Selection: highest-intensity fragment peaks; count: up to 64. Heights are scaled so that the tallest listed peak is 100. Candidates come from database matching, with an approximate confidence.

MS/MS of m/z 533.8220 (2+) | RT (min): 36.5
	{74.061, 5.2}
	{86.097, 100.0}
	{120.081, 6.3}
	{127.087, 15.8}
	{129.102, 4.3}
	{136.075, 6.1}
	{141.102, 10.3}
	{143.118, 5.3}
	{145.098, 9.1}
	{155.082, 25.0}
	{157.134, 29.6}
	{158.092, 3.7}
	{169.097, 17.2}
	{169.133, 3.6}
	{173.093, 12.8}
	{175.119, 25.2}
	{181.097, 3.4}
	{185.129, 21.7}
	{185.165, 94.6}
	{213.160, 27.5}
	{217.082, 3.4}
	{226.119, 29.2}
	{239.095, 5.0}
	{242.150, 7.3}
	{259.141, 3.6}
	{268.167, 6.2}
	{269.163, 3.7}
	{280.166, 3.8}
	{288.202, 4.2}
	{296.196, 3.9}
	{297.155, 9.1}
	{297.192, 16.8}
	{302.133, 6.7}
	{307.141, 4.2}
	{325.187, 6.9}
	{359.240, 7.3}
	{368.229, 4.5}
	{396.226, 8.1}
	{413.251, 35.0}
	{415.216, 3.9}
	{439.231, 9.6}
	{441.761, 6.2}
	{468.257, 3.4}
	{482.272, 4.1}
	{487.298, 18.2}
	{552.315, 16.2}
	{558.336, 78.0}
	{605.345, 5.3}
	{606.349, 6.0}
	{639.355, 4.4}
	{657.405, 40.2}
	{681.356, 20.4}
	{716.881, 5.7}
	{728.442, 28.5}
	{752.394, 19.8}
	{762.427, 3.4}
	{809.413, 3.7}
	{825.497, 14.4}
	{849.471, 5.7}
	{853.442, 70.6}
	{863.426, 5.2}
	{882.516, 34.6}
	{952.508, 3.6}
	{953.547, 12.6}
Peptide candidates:
1) LAGPAVAQALR (0.99)
Elemental formula: C47H83N15O13; Precursor error: -0.0 ppm; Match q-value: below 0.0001; Organism: Frankia alni
Fragment annotation: {"175.119": "y1", "288.202": "y2", "359.240": "y3", "487.298": "y4", "558.336": "y5", "657.405": "y6", "728.442": "y7", "825.497": "y8", "413.251": "y8++", "882.516": "y9", "441.761": "y9++", "953.547": "y10", "185.129": "b2", "242.150": "b3", "158.092": "y1-NH3", "157.134": "a2", "127.087": "internal GP-CO", "141.102": "internal PA-CO", "155.082": "internal GP", "169.097": "internal PA", "226.119": "internal AGP", "268.167": "internal PAV", "297.155": "internal AGPA", "325.187": "internal GPAV", "86.097": "imm. L/I"}

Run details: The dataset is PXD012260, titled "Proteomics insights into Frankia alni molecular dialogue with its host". The sample comes from Frankia alni ACN14a. The proteins underwent trypsin digestion. Instrument: Q Exactive.